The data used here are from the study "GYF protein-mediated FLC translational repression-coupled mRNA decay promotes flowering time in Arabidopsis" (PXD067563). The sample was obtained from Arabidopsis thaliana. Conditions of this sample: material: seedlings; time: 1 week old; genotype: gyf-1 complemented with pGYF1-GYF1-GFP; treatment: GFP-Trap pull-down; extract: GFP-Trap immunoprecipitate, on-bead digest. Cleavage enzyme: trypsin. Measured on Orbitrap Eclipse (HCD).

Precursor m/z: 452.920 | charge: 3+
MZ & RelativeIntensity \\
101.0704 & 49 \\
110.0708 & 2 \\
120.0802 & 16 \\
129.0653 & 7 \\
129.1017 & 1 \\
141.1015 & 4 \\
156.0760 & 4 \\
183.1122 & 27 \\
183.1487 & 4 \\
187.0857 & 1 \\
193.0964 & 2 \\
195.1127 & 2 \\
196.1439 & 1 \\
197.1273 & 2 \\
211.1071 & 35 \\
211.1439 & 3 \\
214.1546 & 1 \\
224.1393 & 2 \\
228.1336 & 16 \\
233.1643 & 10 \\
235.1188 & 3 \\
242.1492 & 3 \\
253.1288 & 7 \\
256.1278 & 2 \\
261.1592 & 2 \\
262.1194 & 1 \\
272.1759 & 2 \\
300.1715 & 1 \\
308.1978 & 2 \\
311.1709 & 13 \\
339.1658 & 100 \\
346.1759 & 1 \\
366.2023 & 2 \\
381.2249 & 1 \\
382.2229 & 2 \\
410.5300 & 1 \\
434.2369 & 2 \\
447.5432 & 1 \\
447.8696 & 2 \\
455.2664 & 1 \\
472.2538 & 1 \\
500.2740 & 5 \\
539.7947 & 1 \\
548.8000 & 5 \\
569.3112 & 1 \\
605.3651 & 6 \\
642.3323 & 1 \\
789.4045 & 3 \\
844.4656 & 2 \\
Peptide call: FLPPLFNFKPH 98%
Mods: none; Calculated monoisotopic mass: 1355.7390 Da; Matched intensity: 17%; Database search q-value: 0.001; Termini: one end was not made by the enzyme; Order taken from the database: F1-L2, N7-F8
Labelled peaks:
110.0708: Imm-H
120.0802: Imm-F
156.0760: y1
233.1643: a2
235.1188: y2-H2O
253.1288: y2
261.1592: b2
366.2023: y9+++
381.2249: y3
455.2664: b4
500.2740: y8++
548.8000: y9++
642.3323: y5
789.4045: y6